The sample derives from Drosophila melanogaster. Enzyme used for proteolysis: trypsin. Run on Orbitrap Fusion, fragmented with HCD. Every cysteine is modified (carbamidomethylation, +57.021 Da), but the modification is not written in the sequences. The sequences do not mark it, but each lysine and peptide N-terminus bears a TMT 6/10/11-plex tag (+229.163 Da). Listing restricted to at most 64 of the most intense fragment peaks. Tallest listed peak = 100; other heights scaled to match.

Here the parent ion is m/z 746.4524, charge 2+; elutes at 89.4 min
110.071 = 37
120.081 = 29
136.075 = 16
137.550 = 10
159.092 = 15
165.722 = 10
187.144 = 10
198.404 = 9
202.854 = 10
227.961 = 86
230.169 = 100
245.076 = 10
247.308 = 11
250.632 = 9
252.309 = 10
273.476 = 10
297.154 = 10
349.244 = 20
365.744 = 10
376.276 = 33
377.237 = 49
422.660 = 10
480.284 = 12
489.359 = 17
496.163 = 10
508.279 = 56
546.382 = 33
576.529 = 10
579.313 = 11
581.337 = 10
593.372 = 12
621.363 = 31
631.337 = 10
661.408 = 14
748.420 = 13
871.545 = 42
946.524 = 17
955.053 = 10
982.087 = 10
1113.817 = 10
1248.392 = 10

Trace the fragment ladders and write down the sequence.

Taking the precursor at m/z 746.4524 with its charge of 2+, we get a neutral mass of 1490.890 Da.

y series, read from the C-terminus, starting from water plus a proton (19.018):
y1 376.276: +357.258 = K(+229.16)
y2 489.359: +113.083 = L/I
y3 546.382: +57.023 = G
y4 661.408: +115.026 = D
y6 871.545: +210.137 = a gap that fits L/I + P (order open)
The last y ion falls 620.35 short of MH+, which corresponds to residues not identified by this step

b series, read from the N-terminus, beginning at a proton (1.007):
b1 377.237: +376.230 = F with the terminal +229.16
b2 508.279: +131.042 = M
b3 621.363: +113.084 = L/I
b 946.524: +325.161 = residues not identified by this step
Last b ion to MH+ minus water: 527.36 = residues not identified by this step

Putting the steps together: FML<gap 210.137>DGLK. This is not a full sequence. I and L are not distinguished.

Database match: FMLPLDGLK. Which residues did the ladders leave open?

210.137: PL, 210.137 by calculation
The whole peptide comes to 1490.894 Da, against 1490.890 measured.

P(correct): 0.99
Fragment ions:
120.081 imm(F)
230.169 tag ion
349.244 a(1)
376.276 y(1)
377.237 b(1)
480.284 a(2)
489.359 y(2)
508.279 b(2)
546.382 y(3)
593.372 a(3)
621.363 b(3)
661.408 y(4)
871.545 y(6)
946.524 b(6)